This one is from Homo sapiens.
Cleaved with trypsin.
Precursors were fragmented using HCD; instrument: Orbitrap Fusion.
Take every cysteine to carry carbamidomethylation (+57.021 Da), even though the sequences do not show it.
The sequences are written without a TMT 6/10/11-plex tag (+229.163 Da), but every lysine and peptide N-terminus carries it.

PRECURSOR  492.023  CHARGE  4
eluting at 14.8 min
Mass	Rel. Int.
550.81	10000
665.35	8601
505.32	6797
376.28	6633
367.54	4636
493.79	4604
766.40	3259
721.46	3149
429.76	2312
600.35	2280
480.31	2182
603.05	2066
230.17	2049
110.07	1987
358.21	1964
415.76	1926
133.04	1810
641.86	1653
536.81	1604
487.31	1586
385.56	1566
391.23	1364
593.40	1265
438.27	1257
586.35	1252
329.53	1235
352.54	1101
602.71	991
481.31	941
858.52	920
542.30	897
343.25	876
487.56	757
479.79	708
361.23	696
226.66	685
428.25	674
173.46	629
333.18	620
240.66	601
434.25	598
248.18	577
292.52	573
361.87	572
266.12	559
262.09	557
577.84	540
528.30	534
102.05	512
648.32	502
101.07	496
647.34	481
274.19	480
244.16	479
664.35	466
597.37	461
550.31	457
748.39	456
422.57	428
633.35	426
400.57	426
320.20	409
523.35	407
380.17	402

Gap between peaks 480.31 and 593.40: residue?
Gap of 113.09 observed, consistent with residue mass 113.08 for leucine or isoleucine (L/I).

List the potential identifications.
LHLQHQNVTCEK
Confidence in the match: 99%
Could also be: none

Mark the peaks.
101.07 imm. Q | 102.05 imm. E | 110.07 imm. H | 133.04 imm. C(cam) | 230.17 whole tag | 240.66 b2++ | 244.16 y2-H2O++ | 262.09 internal-TC | 266.12 internal-QH | 329.53 b6+++ | 333.18 y3++ | 343.25 b1 | 361.23 b4++ | 367.54 b7+++ | 376.28 y1 | 380.17 internal-HQN | 400.57 b8+++ | 429.76 b5++ | 434.25 b9+++ | 480.31 b2 | 487.31 y2-H2O | 493.79 b6++ | 505.32 y2 | 542.30 b7-NH3++ | 550.81 b7++ | 593.40 b3 | 600.35 b8++ | 641.86 b9-H2O++ | 647.34 y3-H2O | 648.32 y3-NH3 | 665.35 y3 | 721.46 b4 | 748.39 y4-H2O | 766.40 y4 | 858.52 b5

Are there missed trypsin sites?
No missed sites.

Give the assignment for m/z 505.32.
The peak at m/z 505.32 is y2: the last 2 residues (EK), charge 1+.